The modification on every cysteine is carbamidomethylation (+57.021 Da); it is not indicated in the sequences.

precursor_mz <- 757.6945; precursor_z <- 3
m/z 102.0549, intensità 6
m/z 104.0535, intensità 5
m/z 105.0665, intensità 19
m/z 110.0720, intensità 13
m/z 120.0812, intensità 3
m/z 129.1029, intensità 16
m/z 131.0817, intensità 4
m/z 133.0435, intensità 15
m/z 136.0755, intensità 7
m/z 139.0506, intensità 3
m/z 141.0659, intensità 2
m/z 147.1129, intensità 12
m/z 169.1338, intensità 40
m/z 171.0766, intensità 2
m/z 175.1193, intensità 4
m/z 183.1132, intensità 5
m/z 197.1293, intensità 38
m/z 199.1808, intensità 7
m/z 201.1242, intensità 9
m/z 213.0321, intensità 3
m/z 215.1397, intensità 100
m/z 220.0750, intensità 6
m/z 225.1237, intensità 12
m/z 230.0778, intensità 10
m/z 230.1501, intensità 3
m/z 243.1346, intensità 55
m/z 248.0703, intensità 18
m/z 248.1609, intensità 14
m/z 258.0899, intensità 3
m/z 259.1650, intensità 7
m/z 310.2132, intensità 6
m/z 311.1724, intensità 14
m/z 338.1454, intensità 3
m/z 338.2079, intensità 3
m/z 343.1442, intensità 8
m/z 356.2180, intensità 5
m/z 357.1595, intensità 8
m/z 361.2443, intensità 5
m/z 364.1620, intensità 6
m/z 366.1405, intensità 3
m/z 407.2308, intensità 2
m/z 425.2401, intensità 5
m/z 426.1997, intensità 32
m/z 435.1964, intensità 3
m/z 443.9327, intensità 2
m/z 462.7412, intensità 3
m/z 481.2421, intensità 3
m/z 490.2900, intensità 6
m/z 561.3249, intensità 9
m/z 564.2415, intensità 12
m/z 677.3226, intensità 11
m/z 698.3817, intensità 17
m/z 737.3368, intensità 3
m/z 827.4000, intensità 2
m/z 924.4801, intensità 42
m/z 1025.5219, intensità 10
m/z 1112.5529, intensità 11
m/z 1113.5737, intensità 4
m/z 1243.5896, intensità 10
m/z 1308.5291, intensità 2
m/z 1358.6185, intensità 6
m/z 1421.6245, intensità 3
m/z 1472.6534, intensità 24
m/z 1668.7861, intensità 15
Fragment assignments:
y1 +K 147.1129
y2 +T 248.1609
y3 +I 361.2443
y4 +E 490.2900
y5 +A 561.3249
y6 +H 698.3817
y8 +PE 924.4801
y8^2+ 462.7412
y9 +T 1025.5219
y10 +S 1112.5529
y11 +M 1243.5896
y12 +D 1358.6185
y13 +N 1472.6534
y15 +PV 1668.7861
b2 +EL 243.1346
b3 +I 356.2180
y1-H2O 129.1029
y2-H2O 230.1501
b2-H2O 225.1237
b3-H2O 338.2079
b4-H2O 425.2401
a1 102.0549
a2 215.1397
int PV-CO 169.1338
int IS-H2O 183.1132
int PV 197.1293
int IS 201.1242
int SC-CO 220.0750
int ND 230.0778
int SC 248.0703
int CP 258.0899
int PVN 311.1724
int EHA 338.1454
int CPV 357.1595
int PEH 364.1620
int PVND 426.1997
int PEHA 435.1964
int PEHAE 564.2415
int PEHAEI 677.3226
Imm-M 104.0535
Imm-H 110.0720
Imm-C(cam) 133.0435
Candidate sequences: {"ELISCPVNDMSTPEHAEITK": 0.99}
Elemental formula: C95H155N25O35S2
Calculated mass: 2270.0559 Da
Precursor mass error: +2.5 ppm
Bonds covered: 15 of 19
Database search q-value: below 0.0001
Protein: Leucine--tRNA ligase (leuS, A0AA87NR26)

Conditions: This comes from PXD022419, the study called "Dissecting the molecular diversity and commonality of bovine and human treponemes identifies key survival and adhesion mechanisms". Conditions of this sample: material: cell pellet. Cleaved with trypsin. Data were collected on Q Exactive.